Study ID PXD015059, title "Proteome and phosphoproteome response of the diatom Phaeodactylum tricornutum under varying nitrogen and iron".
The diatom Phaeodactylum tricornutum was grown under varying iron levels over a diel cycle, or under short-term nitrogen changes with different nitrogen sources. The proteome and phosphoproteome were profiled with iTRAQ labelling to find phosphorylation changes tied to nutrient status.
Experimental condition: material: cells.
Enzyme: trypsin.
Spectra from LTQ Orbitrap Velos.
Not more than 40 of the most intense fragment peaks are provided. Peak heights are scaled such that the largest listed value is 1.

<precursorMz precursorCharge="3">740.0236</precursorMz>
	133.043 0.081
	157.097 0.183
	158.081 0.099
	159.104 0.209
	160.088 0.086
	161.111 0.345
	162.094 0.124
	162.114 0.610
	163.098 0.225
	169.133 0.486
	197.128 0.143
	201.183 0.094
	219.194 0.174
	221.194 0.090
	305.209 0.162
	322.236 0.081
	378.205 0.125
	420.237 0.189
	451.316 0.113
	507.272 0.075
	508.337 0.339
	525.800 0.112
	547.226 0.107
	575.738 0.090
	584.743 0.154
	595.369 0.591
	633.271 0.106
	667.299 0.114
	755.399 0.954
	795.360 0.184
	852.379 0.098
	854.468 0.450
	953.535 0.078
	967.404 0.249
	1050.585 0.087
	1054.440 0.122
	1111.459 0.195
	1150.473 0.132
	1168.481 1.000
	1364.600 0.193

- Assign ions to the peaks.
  {"y1": 451.316, "y2": 508.337, "y3": 595.369, "y4": 755.399, "y4 2+": 378.205, "y5": 854.468, "y6": 953.535, "y7": 1050.585, "y7 2+": 525.800, "b1": 420.237, "b2": 507.272, "b3": 667.299, "b4": 795.360, "b5": 852.379, "b6": 967.404, "b7": 1054.440, "b8": 1111.459, "b9": 1168.481, "b11": 1364.600, "b9-H2O": 1150.473, "internal-PV-CO": 169.133, "internal-PV": 197.128, "Imm-C(cam)": 133.043, "intact tag": 305.209}

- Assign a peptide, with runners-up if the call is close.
  [+304.2054]-DSC[+57.0215]QGDSGGPVVC[+57.0215]SGK[+304.2054]
Confidence in the match: 99%
Not ruled out: n/a